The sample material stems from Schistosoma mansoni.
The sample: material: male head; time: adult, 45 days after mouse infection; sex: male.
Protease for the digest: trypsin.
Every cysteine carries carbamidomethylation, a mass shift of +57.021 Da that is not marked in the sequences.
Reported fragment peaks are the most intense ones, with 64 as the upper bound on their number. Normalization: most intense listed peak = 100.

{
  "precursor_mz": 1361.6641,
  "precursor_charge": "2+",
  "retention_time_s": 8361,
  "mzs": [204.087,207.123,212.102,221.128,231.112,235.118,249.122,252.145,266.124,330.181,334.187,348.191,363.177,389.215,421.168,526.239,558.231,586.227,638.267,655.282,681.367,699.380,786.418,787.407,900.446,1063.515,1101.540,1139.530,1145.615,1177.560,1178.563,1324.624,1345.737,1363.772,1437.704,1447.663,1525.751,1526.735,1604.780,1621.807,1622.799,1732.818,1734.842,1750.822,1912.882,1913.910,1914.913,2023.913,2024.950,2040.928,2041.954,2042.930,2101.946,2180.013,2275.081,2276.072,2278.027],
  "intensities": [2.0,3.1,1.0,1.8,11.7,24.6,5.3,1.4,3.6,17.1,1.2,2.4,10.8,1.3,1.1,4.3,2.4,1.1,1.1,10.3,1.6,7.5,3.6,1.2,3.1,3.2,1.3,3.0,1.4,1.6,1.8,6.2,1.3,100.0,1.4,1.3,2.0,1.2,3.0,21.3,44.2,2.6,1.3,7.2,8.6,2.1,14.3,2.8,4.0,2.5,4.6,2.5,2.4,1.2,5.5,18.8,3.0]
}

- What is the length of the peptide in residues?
  Length: 23 residues.

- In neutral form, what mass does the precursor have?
  The value is 2721.314 Da, the product of (m/z − 1.00728) and 2.

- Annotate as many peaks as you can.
  389.215 (y3 +VDR), 699.380 (y6 +PNV), 786.418 (y7 +S), 900.446 (y8 +N), 1063.515 (y9 +Y), 1177.560 (y10 +N), 1324.624 (y11 +F), 1437.704 (y12 +L), 1621.807 (y14 +PS), 1750.822 (y15 +E), 1913.910 (y16 +Y), 2041.954 (y17 +Q), 2276.072 (y19 +PH), 249.122 (b2 +FT), 348.191 (b3 +V), 681.367 (b6 +VPH), 1101.540 (b9 +QYE), 1604.780 (y14-NH3), 1732.818 (y15-H2O), 2023.913 (y17-H2O), 2024.950 (y17-NH3), 231.112 (b2-H2O), 330.181 (b3-H2O), 221.128 (a2), 334.187 (internal-VPH), 363.177 (internal-PHQ), 421.168 (internal-QYE), 526.239 (internal-PHQY), 558.231 (internal-HQYE), 655.282 (internal-PHQYE), 1178.563 (y10 M+1)

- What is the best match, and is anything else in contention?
  FTVVPHQYEPSLFNYNSPNVVDR (near certain, 99%)

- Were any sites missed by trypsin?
  It has none.

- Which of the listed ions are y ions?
  y3, y6, y7, y8, y9, y10, y11, y12, y14, y15, y16, y17 and y19.

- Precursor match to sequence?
  The calculated m/z is 1361.6666, so the error is -1.9 ppm.